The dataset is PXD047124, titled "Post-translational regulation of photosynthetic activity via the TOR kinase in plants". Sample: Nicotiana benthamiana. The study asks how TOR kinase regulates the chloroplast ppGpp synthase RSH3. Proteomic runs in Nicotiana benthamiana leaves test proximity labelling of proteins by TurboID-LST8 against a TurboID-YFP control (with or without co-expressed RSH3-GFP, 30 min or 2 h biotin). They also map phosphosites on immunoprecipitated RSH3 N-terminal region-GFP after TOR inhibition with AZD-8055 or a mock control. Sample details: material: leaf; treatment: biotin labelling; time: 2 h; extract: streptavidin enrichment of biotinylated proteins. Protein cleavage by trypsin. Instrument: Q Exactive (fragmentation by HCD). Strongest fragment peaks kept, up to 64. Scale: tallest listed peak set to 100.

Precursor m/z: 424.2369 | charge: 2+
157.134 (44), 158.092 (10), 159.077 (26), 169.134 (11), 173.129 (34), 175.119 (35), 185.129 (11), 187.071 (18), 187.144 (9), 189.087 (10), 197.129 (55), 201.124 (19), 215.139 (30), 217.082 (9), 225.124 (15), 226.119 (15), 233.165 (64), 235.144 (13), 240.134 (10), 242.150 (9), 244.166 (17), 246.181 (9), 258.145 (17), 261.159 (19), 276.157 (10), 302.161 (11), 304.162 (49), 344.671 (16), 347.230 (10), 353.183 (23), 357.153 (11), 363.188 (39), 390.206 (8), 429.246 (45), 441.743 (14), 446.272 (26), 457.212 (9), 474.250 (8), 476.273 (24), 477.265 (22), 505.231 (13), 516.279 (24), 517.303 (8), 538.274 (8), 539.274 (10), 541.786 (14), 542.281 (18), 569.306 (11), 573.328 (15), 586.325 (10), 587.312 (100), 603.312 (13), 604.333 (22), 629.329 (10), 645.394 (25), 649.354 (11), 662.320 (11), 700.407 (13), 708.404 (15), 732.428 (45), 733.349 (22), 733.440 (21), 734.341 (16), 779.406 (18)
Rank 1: FLASPQGK
Chance of being right: 95%
Share of listed intensity explained: 21% | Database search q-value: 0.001 | Observed mass: 846.459 Da | Stretches of unproven order: A3-S4, Q6-K8
Interpreted peaks: 429.25 y4, 587.31 y6, 700.41 y7, 261.16 b2, 516.28 b5, 569.31 y6-H2O, 233.17 a2